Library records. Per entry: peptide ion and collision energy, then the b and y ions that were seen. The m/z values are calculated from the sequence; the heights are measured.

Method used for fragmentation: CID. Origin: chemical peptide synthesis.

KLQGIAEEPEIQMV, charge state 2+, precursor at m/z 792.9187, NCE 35
(242.19 20) b(2);
(249.13 35) y(2);
(370.24 33) b(3);
(377.19 62) y(3);
(427.27 13) b(4);
(435.24 4) b(8)++;
(490.27 40) y(4);
(540.35 240) b(5);
(548.29 36) b(10)++;
(604.83 68) b(11)++;
(611.39 114) b(6);
(619.31 21) y(5);
(668.86 249) b(12)++;
(716.36 458) y(6);
(734.38 1000) b(13)++;
(740.43 189) b(7);
(845.41 133) y(7);
(869.47 463) b(8);
(966.53 34) b(9);
(974.45 146) y(8);
(1045.49 227) y(9);
(1095.57 140) b(10);
(1158.57 10) y(10);
(1208.65 301) b(11);
(1215.59 43) y(11);
(1336.71 201) b(12);
(1343.65 15) y(12);
(1456.74 8) y(13);
(1467.75 2) b(13)

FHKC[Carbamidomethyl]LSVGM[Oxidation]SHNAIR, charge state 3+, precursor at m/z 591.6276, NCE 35
(175.12 19) y(1);
(180.12 3) y(3)++;
(207.12 5) b(3)++;
(237.15 4) y(4)++;
(285.13 400) b(2);
(287.13 3) b(4)++;
(288.20 16) y(2);
(305.67 22) y(5)++;
(343.68 11) b(5)++;
(349.19 27) y(6)++;
(359.24 27) y(3);
(387.19 7) b(6)++;
(413.23 50) b(3);
(422.71 37) y(7)++;
(436.73 18) b(7)++;
(451.22 86) y(8)++;
(465.24 8) b(8)++;
(473.28 74) y(4);
(500.75 50) y(9)++;
(538.75 37) b(9)++;
(544.27 101) y(10)++;
(573.26 148) b(4);
(582.27 305) b(10)++;
(600.81 22) y(11)++;
(610.34 54) y(5);
(650.80 28) b(11)++;
(680.83 305) y(12)++;
(686.34 41) b(5);
(697.37 74) y(6);
(707.82 24) b(12)++;
(743.34 23) b(13)++;
(744.87 1000) y(13)++;
(773.38 34) b(6);
(799.88 45) b(14)++;
(813.40 20) y(14)++;
(844.41 26) y(7);
(872.44 29) b(7);
(901.43 66) y(8);
(929.47 12) b(8);
(1000.50 17) y(9);
(1076.50 4) b(9);
(1087.53 13) y(10);
(1163.53 1) b(10);
(1200.62 2) y(11);
(1360.65 1) y(12)

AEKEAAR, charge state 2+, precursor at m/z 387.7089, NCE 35
(175.12 106) y(1);
(201.09 159) b(2);
(246.16 60) y(2);
(265.13 3) b(5)++;
(287.67 1000) y(5)++;
(317.19 294) y(3);
(329.18 49) b(3);
(352.19 170) y(6)++;
(446.24 772) y(4);
(458.22 110) b(4);
(529.26 21) b(5);
(574.33 625) y(5);
(600.30 37) b(6);
(703.37 11) y(6)

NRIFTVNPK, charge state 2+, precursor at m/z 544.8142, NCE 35
(229.14 2) y(4)++;
(244.17 424) y(2);
(266.16 1) b(4)++;
(271.15 46) b(2);
(353.20 1) y(6)++;
(358.21 101) y(3);
(366.21 5) b(6)++;
(384.24 25) b(3);
(423.24 17) b(7)++;
(457.28 29) y(4);
(471.76 23) b(8)++;
(487.79 19) y(8)++;
(531.30 76) b(4);
(558.32 45) y(5);
(632.35 83) b(5);
(705.39 62) y(6);
(731.42 295) b(6);
(818.48 87) y(7);
(845.46 1000) b(7);
(942.52 4) b(8);
(974.58 6) y(8)

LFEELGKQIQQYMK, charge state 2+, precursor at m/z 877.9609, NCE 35
(261.16 59) b(2);
(278.15 62) y(2);
(390.20 102) b(3);
(409.23 34) b(7)++;
(441.22 182) y(3);
(473.26 101) b(8)++;
(519.24 535) b(4);
(529.80 44) b(9)++;
(562.30 90) y(9)++;
(569.28 172) y(4);
(632.33 566) b(5);
(657.86 134) b(11)++;
(683.36 305) y(11)++;
(689.35 145) b(6);
(697.33 251) y(5);
(739.39 51) b(12)++;
(810.42 306) y(6);
(817.45 249) b(7);
(821.42 450) y(13)++;
(938.48 422) y(7);
(945.50 242) b(8);
(1058.59 251) b(9);
(1066.57 205) y(8);
(1123.59 1000) y(9);
(1186.65 228) b(10);
(1236.68 473) y(10);
(1314.71 178) b(11);
(1365.72 86) y(11);
(1477.77 218) b(12);
(1494.76 94) y(12);
(1608.81 99) b(13);
(1641.83 3) y(13)

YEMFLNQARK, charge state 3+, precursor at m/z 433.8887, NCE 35
(147.11 19) y(1);
(251.66 4) y(4)++;
(293.11 254) b(2);
(303.21 8) y(2);
(308.68 14) y(5)++;
(365.22 31) y(6)++;
(374.25 27) y(3);
(438.76 10) y(7)++;
(502.31 12) y(4);
(504.28 1000) y(8)++;
(568.80 322) y(9)++;
(571.22 18) b(4);
(577.28 12) b(9)++;
(616.35 19) y(5);
(684.31 5) b(5);
(729.44 8) y(6);
(798.35 1) b(6);
(876.51 3) y(7)

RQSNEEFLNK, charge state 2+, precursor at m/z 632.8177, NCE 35
(261.16 281) y(2);
(285.17 26) b(2);
(308.15 4) b(5)++;
(325.68 3) y(5)++;
(372.20 34) b(3);
(372.67 34) b(6)++;
(374.24 120) y(3);
(390.20 5) y(6)++;
(446.20 36) b(7)++;
(447.22 15) y(7)++;
(486.24 83) b(4);
(502.74 27) b(8)++;
(521.31 320) y(4);
(554.77 7) y(9)++;
(615.28 565) b(5);
(650.35 106) y(5);
(744.33 778) b(6);
(779.39 19) y(6);
(891.40 702) b(7);
(893.44 33) y(7);
(980.47 29) y(8);
(1004.48 1000) b(8);
(1108.53 38) y(9);
(1118.52 456) b(9)

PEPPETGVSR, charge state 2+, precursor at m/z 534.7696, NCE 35
(175.12 2) y(1);
(227.10 57) b(2);
(260.15 1) y(5)++;
(262.15 4) y(2);
(324.16 4) b(3);
(324.67 1) y(6)++;
(361.22 1) y(3);
(373.20 4) y(7)++;
(418.24 3) y(4);
(421.72 1000) y(8)++;
(486.24 25) y(9)++;
(519.29 8) y(5);
(550.25 3) b(5);
(648.33 2) y(6);
(651.30 1) b(6);
(745.38 17) y(7);
(807.39 1) b(8);
(842.44 205) y(8);
(894.42 2) b(9);
(971.48 4) y(9)

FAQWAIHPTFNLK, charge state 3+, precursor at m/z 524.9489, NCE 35
(219.11 101) b(2);
(260.20 12) y(2);
(261.16 22) y(4)++;
(347.17 91) b(3);
(360.21 113) y(6)++;
(374.24 10) y(3);
(427.72 56) b(7)++;
(428.74 133) y(7)++;
(476.25 40) b(8)++;
(485.28 116) y(8)++;
(521.31 4) y(4);
(533.25 32) b(4);
(600.30 10) b(10)++;
(604.29 51) b(5);
(613.84 941) y(10)++;
(622.36 29) y(5);
(657.32 64) b(11)++;
(677.87 1000) y(11)++;
(713.39 364) y(12)++;
(713.87 364) b(12)++;
(717.37 32) b(6);
(719.41 141) y(6);
(854.43 6) b(7);
(856.47 23) y(7);
(951.48 2) b(8);
(969.55 10) y(8);
(1040.59 2) y(9);
(1052.53 1) b(9);
(1199.60 1) b(10)

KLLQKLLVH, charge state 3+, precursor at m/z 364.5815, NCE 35
(128.08 2) y(2)++;
(156.08 476) y(1);
(178.14 1) b(3)++;
(241.16 395) y(4)++;
(242.17 53) b(4)++;
(242.19 53) b(2);
(255.15 201) y(2);
(305.21 57) y(5)++;
(306.22 33) b(5)++;
(355.27 123) b(3);
(362.76 1) b(6)++;
(368.23 162) y(3);
(369.24 67) y(6)++;
(419.30 24) b(7)++;
(425.78 303) y(7)++;
(468.83 170) b(8)++;
(481.31 308) y(4);
(482.32 1000) y(8)++;
(483.33 138) b(4);
(609.41 53) y(5);
(611.42 102) b(5);
(724.51 4) b(6);
(737.47 26) y(6);
(850.55 2) y(7)

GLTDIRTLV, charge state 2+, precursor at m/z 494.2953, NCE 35
(171.11 44) b(2);
(231.17 16) y(2);
(272.16 59) b(3);
(301.21 1) y(5)++;
(332.22 21) y(3);
(379.21 20) b(7)++;
(387.19 54) b(4);
(409.24 240) y(7)++;
(435.76 1000) b(8)++;
(465.78 51) y(8)++;
(488.32 102) y(4);
(500.27 13) b(5);
(601.40 78) y(5);
(656.37 68) b(6);
(716.43 114) y(6);
(757.42 67) b(7);
(817.48 205) y(7);
(870.50 281) b(8)

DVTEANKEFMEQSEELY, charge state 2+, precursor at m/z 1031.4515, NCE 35
(295.17 7) y(2);
(316.15 8) b(3);
(424.21 22) y(3);
(444.21 3) b(8)++;
(445.19 13) b(4);
(516.23 31) b(5);
(553.25 21) y(4);
(583.26 4) b(10)++;
(630.27 40) b(6);
(640.28 81) y(5);
(647.78 18) b(11)++;
(711.81 27) b(12)++;
(755.33 54) b(13)++;
(758.37 62) b(7);
(768.34 183) y(6);
(809.36 11) y(13)++;
(819.85 104) b(14)++;
(873.88 18) y(14)++;
(884.37 738) b(15)++;
(887.41 209) b(8);
(897.38 235) y(7);
(924.40 101) y(15)++;
(940.91 1000) b(16)++;
(973.94 32) y(16)++;
(1034.48 61) b(9);
(1165.52 519) b(10);
(1175.49 107) y(9);
(1294.56 396) b(11);
(1304.54 69) y(10);
(1422.62 392) b(12);
(1432.63 39) y(11);
(1509.65 78) b(13);
(1546.67 47) y(12);
(1617.71 21) y(13);
(1638.70 106) b(14);
(1746.75 3) y(14);
(1767.74 62) b(15);
(1880.82 1) b(16)